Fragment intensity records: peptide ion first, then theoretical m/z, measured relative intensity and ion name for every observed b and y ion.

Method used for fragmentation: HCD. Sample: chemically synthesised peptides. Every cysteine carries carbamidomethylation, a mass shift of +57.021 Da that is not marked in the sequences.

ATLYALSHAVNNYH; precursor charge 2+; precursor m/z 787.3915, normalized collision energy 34
	(156.077, 100) y(1)+
	(173.092, 14) b(2)+
	(286.176, 13) b(3)+
	(319.140, 18) y(2)+
	(427.699, 6) y(7)++
	(433.183, 7) y(3)+
	(449.239, 13) b(4)+
	(471.215, 5) y(8)++
	(520.277, 8) b(5)+
	(527.757, 3) y(9)++
	(547.226, 20) y(4)+
	(563.275, 6) y(10)++
	(633.361, 2) b(6)+
	(644.807, 6) y(11)++
	(646.294, 13) y(5)+
	(701.349, 3) y(12)++
	(717.331, 16) y(6)+
	(720.393, 2) b(7)+
	(854.390, 13) y(7)+
	(857.452, 5) b(8)+
	(928.489, 10) b(9)+
	(941.422, 18) y(8)+
	(1027.557, 5) b(10)+
	(1054.506, 9) y(9)+
	(1125.544, 10) y(10)+
	(1141.600, 4) b(11)+
	(1255.643, 7) b(12)+
	(1288.607, 5) y(11)+
	(1401.691, 2) y(12)+
	(1418.706, 3) b(13)+

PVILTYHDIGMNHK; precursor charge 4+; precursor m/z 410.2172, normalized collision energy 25
	(147.113, 18) y(1)+
	(197.128, 43) b(2)+
	(284.172, 11) y(2)+
	(310.213, 25) b(3)+
	(317.820, 18) y(8)+++
	(350.184, 14) y(6)++
	(372.175, 7) y(9)+++
	(398.215, 25) y(3)+
	(407.697, 7) y(7)++
	(423.297, 11) b(4)+
	(443.552, 7) y(11)+++
	(470.250, 21) b(8)++
	(476.227, 46) y(8)++
	(481.247, 11) y(12)+++
	(524.344, 7) b(5)+
	(526.792, 4) b(9)++
	(529.255, 11) y(4)+
	(555.303, 18) b(10)++
	(557.759, 29) y(9)++
	(586.277, 29) y(5)+
	(608.282, 86) y(10)++
	(664.824, 100) y(11)++
	(699.361, 7) y(6)+
	(721.366, 18) y(12)++
	(814.388, 14) y(7)+
	(951.447, 4) y(8)+

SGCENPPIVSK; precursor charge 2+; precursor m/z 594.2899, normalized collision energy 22
	(145.061, 1) b(2)+
	(147.113, 10) y(1)+
	(234.145, 56) y(2)+
	(305.091, 21) b(3)+
	(333.213, 33) y(3)+
	(434.134, 15) b(4)+
	(446.297, 2) y(4)+
	(522.263, 29) y(9)++
	(543.350, 9) y(5)+
	(548.177, 36) b(5)+
	(550.774, 6) y(10)++
	(640.403, 100) y(6)+
	(645.230, 2) b(6)+
	(754.446, 35) y(7)+
	(855.367, 16) b(8)+
	(883.488, 21) y(8)+
	(954.435, 29) b(9)+
	(1041.467, 3) b(10)+
	(1043.519, 3) y(9)+

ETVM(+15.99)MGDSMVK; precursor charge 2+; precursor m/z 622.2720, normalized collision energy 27
	(147.113, 26) y(1)+
	(231.098, 13) b(2)+
	(246.181, 14) y(2)+
	(330.166, 5) b(3)+
	(377.222, 4) y(3)+
	(457.693, 42) y(8)++
	(464.254, 21) y(4)+
	(477.201, 7) b(4)+
	(507.227, 44) y(9)++
	(557.751, 6) y(10)++
	(579.281, 10) y(5)+
	(608.242, 2) b(5)+
	(636.302, 98) y(6)+
	(767.343, 100) y(7)+
	(867.322, 2) b(8)+
	(914.378, 72) y(8)+
	(1013.446, 20) y(9)+

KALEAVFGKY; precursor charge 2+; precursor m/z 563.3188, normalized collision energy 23
	(182.081, 68) y(1)+
	(200.139, 19) b(2)+
	(310.176, 17) y(2)+
	(313.223, 16) b(3)+
	(367.198, 30) y(3)+
	(442.266, 21) b(4)+
	(472.782, 65) b(9)++
	(513.303, 17) b(5)+
	(514.266, 46) y(4)+
	(612.372, 75) b(6)+
	(613.334, 19) y(5)+
	(684.372, 29) y(6)+
	(759.440, 84) b(7)+
	(813.414, 29) y(7)+
	(816.461, 100) b(8)+
	(926.498, 52) y(8)+
	(944.556, 41) b(9)+
	(997.535, 87) y(9)+

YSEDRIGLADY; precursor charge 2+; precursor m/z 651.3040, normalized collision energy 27
	(182.081, 93) y(1)+
	(251.103, 56) b(2)+
	(297.108, 100) y(2)+
	(368.145, 17) y(3)+
	(380.145, 2) b(3)+
	(411.193, 5) b(7)++
	(467.735, 7) b(8)++
	(481.229, 4) y(4)+
	(503.254, 4) b(9)++
	(526.256, 2) y(9)++
	(538.251, 5) y(5)+
	(560.767, 33) b(10)++
	(569.772, 1) y(10)++
	(651.273, 37) b(5)+
	(764.357, 26) b(6)+
	(807.436, 12) y(7)+
	(821.379, 28) b(7)+
	(922.463, 29) y(8)+
	(934.463, 74) b(8)+
	(1005.500, 99) b(9)+
	(1051.505, 69) y(9)+
	(1120.527, 85) b(10)+
	(1138.537, 69) y(10)+

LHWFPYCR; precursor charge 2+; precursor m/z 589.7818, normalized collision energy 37
	(175.119, 15) y(1)+
	(251.150, 88) b(2)+
	(335.150, 3) y(2)+
	(437.230, 22) b(3)+
	(498.213, 2) y(3)+
	(533.240, 7) y(7)++
	(595.266, 45) y(4)+
	(742.334, 49) y(5)+
	(928.413, 100) y(6)+

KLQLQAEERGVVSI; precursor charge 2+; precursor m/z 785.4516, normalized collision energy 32
	(132.102, 11) y(1)+
	(219.134, 45) y(2)+
	(242.186, 35) b(2)+
	(318.202, 5) y(3)+
	(370.245, 47) b(3)+
	(483.329, 31) b(4)+
	(548.809, 15) b(9)++
	(577.320, 22) b(10)++
	(611.388, 11) b(5)+
	(626.854, 85) b(11)++
	(630.393, 20) y(6)+
	(664.862, 5) y(12)++
	(676.388, 100) b(12)++
	(682.425, 7) b(6)+
	(719.904, 36) b(13)++
	(721.404, 4) y(13)++
	(759.436, 36) y(7)+
	(811.467, 5) b(7)+
	(888.479, 35) y(8)+
	(940.510, 5) b(8)+
	(959.516, 96) y(9)+
	(1087.574, 96) y(10)+
	(1200.658, 73) y(11)+
	(1252.701, 7) b(11)+
	(1328.717, 58) y(12)+
	(1441.801, 24) y(13)+